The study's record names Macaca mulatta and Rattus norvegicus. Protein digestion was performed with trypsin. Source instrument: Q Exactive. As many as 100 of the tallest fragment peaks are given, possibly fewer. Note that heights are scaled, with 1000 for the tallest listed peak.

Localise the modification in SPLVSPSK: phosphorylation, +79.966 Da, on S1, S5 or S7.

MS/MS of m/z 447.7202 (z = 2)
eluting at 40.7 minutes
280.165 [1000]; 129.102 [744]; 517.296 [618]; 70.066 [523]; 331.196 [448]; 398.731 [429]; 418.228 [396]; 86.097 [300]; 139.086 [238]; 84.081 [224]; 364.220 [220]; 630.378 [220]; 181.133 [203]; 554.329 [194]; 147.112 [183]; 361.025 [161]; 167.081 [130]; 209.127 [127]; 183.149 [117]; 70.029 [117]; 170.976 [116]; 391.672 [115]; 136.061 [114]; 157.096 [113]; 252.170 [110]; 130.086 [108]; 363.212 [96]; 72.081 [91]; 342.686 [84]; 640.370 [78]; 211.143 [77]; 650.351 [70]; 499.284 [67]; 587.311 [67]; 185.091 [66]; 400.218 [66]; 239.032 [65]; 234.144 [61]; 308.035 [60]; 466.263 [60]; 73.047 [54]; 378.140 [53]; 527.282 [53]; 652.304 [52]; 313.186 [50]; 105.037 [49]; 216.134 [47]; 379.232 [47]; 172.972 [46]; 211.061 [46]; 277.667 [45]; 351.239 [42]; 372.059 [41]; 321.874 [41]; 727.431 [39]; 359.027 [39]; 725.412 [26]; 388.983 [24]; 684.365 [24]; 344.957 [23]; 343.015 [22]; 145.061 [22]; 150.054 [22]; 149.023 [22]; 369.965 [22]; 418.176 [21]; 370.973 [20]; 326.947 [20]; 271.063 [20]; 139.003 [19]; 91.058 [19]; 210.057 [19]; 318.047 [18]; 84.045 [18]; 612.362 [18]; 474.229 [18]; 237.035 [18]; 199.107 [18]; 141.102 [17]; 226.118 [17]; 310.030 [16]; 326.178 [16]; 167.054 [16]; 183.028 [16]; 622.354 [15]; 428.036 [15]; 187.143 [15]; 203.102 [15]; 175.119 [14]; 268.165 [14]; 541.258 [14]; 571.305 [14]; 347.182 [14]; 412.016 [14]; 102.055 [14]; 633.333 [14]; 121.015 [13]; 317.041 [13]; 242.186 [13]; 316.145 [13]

S1 is the site: S[+79.9663]PLVSPSK. Looking at y7++ at 364.220, y4 at 418.228 and y5 at 517.296, the match is with S1, not with S5. y3 at 331.196, y4 at 418.228 and y5 at 517.296 will fit S1 but will not fit S7.

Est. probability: 0.99
Marked peaks: y1 at 147.112, y2 at 234.144, y3 at 331.196, y4 at 418.228, y5 at 517.296, y6 at 630.378, y7 at 727.431, y7++ at 364.220, b3 at 378.140, y1-H2O at 129.102, y1-NH3 at 130.086, y2-H2O at 216.134, y3-H2O at 313.186, y4-H2O at 400.218, y5-H2O at 499.284, b2-H3PO4 at 167.081, b3-H3PO4 at 280.165, b4-H3PO4 at 379.232, b5-H3PO4 at 466.263, b7-H3PO4 at 650.351, precursor-H3PO4++ at 398.731, internal SP-CO at 157.096, internal PL-CO at 183.149, internal SP at 185.091, internal PL at 211.143, imm. P at 70.066, imm. V at 72.081, imm. K-NH3 at 84.081, imm. L/I at 86.097